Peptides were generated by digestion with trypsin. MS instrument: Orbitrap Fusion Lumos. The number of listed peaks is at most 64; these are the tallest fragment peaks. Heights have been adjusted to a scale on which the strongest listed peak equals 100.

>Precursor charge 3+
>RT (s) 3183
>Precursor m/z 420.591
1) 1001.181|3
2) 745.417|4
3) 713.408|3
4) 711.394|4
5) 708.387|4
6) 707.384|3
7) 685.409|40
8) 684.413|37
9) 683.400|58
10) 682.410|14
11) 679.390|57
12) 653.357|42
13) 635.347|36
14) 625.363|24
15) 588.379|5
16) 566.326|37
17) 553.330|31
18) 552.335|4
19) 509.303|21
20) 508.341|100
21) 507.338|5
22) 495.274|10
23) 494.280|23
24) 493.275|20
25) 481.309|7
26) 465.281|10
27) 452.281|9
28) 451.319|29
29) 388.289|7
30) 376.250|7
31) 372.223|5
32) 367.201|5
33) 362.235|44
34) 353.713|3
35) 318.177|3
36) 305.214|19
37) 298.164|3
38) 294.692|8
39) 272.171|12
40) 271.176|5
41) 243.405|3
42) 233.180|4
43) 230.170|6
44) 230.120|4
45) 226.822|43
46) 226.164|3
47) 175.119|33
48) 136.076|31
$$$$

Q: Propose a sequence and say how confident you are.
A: (+304.21)-GFGSVGK(+304.21)
Est. probability: 98%
Other candidates: none found

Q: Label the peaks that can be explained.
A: 226.164 -> y1^2+, 305.214 -> tag ion, 362.235 -> b1, 451.319 -> y1, 481.309 -> a2, 508.341 -> y2, 509.303 -> b2, 566.326 -> b3, 625.363 -> a4, 635.347 -> b4-18, 653.357 -> b4

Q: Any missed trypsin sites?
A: No, none.

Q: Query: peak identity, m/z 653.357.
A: mz=653.357; ion=b4; description=the first 4 residues (GFGS), charge 1+

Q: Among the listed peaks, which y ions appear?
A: y1 and y2.

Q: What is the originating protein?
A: PhoD-like phosphatase metallophosphatase domain-containing protein (Bd2384, Q6MKK4), residues 289 to 295.